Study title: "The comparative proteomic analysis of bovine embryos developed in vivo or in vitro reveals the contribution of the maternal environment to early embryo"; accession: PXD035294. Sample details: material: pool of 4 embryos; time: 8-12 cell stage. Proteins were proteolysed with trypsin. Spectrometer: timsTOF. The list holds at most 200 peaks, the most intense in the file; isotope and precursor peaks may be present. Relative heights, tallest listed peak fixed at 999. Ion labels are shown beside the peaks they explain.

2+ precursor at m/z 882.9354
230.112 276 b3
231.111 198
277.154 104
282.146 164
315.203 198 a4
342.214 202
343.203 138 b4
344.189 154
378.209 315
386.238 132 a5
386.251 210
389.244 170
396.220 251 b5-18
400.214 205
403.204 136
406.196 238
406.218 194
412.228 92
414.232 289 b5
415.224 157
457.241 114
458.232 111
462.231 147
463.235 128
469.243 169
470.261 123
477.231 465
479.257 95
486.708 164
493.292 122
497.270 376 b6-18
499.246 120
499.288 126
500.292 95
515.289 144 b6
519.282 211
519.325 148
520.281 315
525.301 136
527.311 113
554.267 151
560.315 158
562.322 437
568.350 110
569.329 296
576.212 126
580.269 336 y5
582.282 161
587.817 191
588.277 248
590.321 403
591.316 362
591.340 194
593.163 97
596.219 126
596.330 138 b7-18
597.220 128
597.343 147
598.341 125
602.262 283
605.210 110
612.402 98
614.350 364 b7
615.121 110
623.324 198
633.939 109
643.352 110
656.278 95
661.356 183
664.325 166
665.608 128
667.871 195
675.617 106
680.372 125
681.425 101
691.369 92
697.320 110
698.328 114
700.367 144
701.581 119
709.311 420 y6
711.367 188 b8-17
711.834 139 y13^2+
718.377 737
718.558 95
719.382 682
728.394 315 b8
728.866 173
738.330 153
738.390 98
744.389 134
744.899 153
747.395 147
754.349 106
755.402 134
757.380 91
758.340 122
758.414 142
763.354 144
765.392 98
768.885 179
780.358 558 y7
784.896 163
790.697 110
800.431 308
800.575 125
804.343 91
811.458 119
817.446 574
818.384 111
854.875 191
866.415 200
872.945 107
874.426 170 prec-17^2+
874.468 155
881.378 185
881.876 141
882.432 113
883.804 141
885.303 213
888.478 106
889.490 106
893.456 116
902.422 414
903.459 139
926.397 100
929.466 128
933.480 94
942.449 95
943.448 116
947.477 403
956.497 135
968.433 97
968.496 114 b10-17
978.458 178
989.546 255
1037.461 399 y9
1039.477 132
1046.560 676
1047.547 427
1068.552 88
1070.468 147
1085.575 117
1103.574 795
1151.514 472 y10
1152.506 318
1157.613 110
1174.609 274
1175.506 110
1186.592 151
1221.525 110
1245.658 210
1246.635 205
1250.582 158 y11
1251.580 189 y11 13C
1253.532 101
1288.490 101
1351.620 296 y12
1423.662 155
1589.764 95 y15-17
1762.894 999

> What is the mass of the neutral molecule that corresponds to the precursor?
Mass (neutral) 1763.856 Da, computed as (m/z − 1.00728) × 2.

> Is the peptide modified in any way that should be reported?
Yes, the peptide carries oxidation on M16.

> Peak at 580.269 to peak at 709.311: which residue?
For a gap of 129.042, the match is glutamate (E), with residue mass 129.043.

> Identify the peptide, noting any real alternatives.
SAALATVNAWAEQTGM(ox)K
Match confidence: very strong
Other possibilities: none in contention
Probably mixed in: IYELAAGGTAVGTGLNTR [z=2] - 277.154 (b2); 406.196 (b3); 519.282 (b4); 560.315 (y5); 661.356 (b6); 718.377 (b7); 817.446 (y8); 947.477 (b10); 1046.560 (y11); 1103.574 (b12); 1174.609 (y13); 1245.658 (y14)